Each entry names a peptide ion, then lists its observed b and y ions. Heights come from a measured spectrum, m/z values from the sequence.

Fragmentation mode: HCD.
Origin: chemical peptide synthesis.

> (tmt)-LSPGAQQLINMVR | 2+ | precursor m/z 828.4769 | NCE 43
* 175.119/64 y1
* 274.187/10 y2
* 343.254/100 b1
* 405.228/13 y3
* 430.286/68 b2
* 519.271/20 y4
* 584.361/34 b4
* 632.355/17 y5
* 655.398/32 b5
* 745.439/16 y6
* 783.456/35 b6
* 873.497/8 y7
* 911.515/34 b7
* 1001.556/8 y8
* 1024.599/14 b8
* 1072.593/7 y9
* 1129.615/13 y10
* 1226.667/47 y11
* 1313.699/36 y12
* 1481.835/9 b12

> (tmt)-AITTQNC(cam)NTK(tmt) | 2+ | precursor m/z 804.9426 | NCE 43
* 301.207/100 b1
* 376.276/25 y1
* 414.291/49 b2
* 477.323/19 y2
* 515.339/21 b3
* 591.366/10 y3
* 616.387/15 b4
* 744.445/11 b5
* 751.397/14 y4
* 858.488/10 b6
* 865.440/16 y5
* 993.498/9 y6
* 1018.519/4 b7
* 1094.546/9 y7
* 1132.562/4 b8
* 1195.594/8 y8

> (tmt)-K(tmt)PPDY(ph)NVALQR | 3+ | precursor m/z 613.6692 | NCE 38
* 175.119/37 y1
* 294.218/100 b1 2+
* 303.178/9 y2
* 342.744/8 b2 2+
* 416.262/10 y3
* 448.784/81 b4 2+
* 487.299/13 y4
* 570.299/3 b5 2+
* 578.263/16 y9 2+
* 587.428/30 b1
* 626.790/42 y10 2+
* 676.854/26 b7 2+
* 700.410/4 y6
* 712.373/32 b8 2+
* 768.915/5 b9 2+
* 832.944/6 b10 2+
* 943.440/17 y7
* 1058.467/5 y8
* 1155.519/7 y9
* 1252.572/38 y10

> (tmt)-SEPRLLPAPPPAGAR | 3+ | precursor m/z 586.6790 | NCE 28
* 175.119/11 y1
* 333.190/16 y7 2+
* 350.203/11 b4 2+
* 446.245/47 b2
* 463.287/11 b6 2+
* 547.332/21 b8 2+
* 568.320/5 y6
* 595.858/5 b9 2+
* 656.896/100 y13 2+
* 665.373/11 y7
* 756.940/5 b13 2+
* 792.459/5 b14 2+
* 833.463/11 y9

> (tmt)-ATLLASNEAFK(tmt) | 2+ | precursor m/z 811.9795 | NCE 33
* 301.207/57 b1
* 376.276/70 y1
* 402.255/68 b2
* 515.339/97 b3
* 523.344/43 y2
* 594.381/52 y3
* 628.423/100 b4
* 699.460/64 b5
* 723.424/18 y4
* 786.492/25 b6
* 837.467/23 y5
* 900.535/12 b7
* 924.499/53 y6
* 995.536/68 y7
* 1029.578/27 b8
* 1100.615/21 b9
* 1108.620/32 y8
* 1221.704/17 y9
* 1247.683/13 b10
* 1322.752/22 y10

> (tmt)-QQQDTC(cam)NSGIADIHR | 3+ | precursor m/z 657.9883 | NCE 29
* 175.119/29 y1
* 306.167/7 y5 2+
* 312.178/11 y2
* 425.262/21 y3
* 434.735/21 y8 2+
* 486.287/29 b2
* 491.757/7 y9 2+
* 540.289/21 y4
* 611.326/100 y5
* 614.346/25 b3
* 622.296/18 y11 2+
* 724.410/25 y6
* 729.373/50 b4
* 781.432/75 y7
* 830.421/54 b5
* 868.464/39 y8
* 899.423/14 b14 2+
* 982.506/39 y9
* 990.451/32 b6
* 1104.494/14 b7
* 1248.548/18 b9

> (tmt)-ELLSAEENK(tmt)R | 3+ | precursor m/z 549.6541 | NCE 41
* 175.119/68 y1
* 266.692/7 y2 2+
* 323.714/34 y3 2+
* 359.213/95 b1
* 388.235/41 y4 2+
* 452.756/3 y5 2+
* 472.297/100 b2
* 488.275/8 y6 2+
* 531.791/14 y7 2+
* 532.377/3 y2
* 585.381/63 b3
* 588.333/18 y8 2+
* 644.875/29 y9 2+
* 646.420/8 y3
* 672.413/58 b4
* 736.922/22 b9 2+
* 743.450/30 b5
* 775.462/9 y4
* 872.493/22 b6
* 904.505/6 y5
* 975.542/11 y6
* 1001.535/12 b7
* 1062.574/25 y7
* 1115.578/7 b8
* 1175.658/9 y8
* 1288.742/3 y9